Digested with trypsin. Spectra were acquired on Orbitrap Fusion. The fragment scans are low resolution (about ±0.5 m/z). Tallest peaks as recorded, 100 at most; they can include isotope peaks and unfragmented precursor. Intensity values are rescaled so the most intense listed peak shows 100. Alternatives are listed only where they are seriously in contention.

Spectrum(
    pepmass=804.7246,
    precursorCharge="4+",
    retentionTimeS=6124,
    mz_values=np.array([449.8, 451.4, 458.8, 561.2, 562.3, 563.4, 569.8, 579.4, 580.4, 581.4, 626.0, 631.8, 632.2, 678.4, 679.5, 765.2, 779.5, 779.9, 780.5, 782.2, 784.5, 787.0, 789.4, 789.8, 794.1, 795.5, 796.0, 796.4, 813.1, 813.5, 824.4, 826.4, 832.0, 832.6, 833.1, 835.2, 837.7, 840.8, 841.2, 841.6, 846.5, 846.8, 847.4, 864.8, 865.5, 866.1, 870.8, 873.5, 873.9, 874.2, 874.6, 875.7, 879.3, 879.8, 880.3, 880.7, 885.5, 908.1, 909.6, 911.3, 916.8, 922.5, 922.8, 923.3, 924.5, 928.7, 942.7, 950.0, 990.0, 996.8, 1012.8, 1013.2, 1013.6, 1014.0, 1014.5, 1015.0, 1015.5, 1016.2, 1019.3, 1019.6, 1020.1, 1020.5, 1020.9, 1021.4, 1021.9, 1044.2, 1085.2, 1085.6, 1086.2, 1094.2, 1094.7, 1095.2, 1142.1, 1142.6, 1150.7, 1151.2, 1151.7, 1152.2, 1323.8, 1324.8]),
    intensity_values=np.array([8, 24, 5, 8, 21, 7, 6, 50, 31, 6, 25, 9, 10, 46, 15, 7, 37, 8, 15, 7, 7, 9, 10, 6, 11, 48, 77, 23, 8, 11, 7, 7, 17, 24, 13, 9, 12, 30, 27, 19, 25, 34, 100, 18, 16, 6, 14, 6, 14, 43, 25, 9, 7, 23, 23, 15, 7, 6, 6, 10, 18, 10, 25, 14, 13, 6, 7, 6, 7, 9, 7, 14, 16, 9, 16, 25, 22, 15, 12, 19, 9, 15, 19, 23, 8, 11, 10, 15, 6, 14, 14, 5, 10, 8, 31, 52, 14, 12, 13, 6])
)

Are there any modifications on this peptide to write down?
Yes. To report: a TMTpro tag on the N-terminus and a TMTpro tag on K23.

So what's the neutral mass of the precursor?
3214.869 Da [(m/z − 1.00728) × 4].

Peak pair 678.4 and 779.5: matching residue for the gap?
The observed gap, 101.1, agrees with the residue mass of threonine (T), 101.0.

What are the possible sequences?
  (+304.21)-YLTLENVADLVRPSPLTLHTVQK(+304.21) [99%]

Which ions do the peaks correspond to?
451.4 is y1, 458.8 is y5++, 562.3 is y2-NH3, 579.4 is y2, 581.4 is b2, 678.4 is y3, 679.5 is y3 iso1, 779.5 is y4, 795.5 is b4, 837.7 is b12-H2O++, 841.2 is y12++, 846.5 is b12++, 1094.2 is b17++, 1150.7 is b18++, 1323.8 is b9, 1324.8 is b9 iso1

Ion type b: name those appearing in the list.
b2, b4, b9, b12, b17 and b18.

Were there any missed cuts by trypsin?
None present.